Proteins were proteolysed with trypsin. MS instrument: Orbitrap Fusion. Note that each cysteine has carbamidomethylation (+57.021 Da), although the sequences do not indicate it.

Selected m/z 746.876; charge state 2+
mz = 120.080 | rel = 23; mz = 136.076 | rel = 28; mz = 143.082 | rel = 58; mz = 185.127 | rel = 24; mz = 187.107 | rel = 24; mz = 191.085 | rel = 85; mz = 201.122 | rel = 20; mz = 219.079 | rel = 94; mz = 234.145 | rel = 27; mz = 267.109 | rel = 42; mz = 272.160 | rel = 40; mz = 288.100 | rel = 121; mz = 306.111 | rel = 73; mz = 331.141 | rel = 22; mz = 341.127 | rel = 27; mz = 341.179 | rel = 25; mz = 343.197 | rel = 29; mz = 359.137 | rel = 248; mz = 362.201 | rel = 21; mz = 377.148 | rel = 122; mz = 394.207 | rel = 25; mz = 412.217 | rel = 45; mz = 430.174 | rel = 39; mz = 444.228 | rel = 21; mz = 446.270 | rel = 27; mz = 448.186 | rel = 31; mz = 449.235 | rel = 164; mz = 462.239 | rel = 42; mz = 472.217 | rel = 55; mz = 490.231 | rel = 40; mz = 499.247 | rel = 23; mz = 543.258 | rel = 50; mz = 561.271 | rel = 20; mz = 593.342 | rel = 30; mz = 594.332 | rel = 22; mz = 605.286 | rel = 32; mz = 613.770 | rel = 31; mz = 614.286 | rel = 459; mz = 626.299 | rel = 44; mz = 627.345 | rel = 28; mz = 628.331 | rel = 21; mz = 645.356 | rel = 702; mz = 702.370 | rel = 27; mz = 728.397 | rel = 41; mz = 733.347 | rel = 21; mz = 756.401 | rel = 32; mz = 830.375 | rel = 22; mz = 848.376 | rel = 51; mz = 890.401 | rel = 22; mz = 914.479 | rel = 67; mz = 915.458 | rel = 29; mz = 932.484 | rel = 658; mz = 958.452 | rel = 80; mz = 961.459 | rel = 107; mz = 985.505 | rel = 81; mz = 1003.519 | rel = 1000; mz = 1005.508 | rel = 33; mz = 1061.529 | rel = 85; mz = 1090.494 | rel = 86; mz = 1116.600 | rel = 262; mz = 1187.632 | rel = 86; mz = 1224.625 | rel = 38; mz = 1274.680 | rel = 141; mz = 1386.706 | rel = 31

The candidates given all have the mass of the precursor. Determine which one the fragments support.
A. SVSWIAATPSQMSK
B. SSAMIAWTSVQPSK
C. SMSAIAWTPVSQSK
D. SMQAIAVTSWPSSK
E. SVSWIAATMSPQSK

It's C: SMSAIAWTPVSQSK.

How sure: firm, 99%
Fragment assignments: 185.13 internal AI, 187.11 internal VS, 191.09 a2, 219.08 b2, 234.15 y2, 272.16 internal SAI, 288.10 b3-H2O, 306.11 b3, 343.20 internal SAIA, 359.14 b4-H2O, 362.20 y3, 377.15 b4, 412.22 internal PVSQ, 449.24 y4, 462.24 a5, 472.22 b5-H2O, 490.23 b5, 499.25 internal PVSQS, 543.26 b6-H2O, 561.27 b6, 594.33 y11^2+, 627.35 y6-H2O, 628.33 y6-NH3, 645.36 y6, 728.40 y7-H2O, 830.38 b8-H2O, 914.48 y8-H2O, 915.46 y8-NH3, 932.48 y8, 985.51 y9-H2O, 1003.52 y9, 1116.60 y10, 1187.63 y11, 1274.68 y12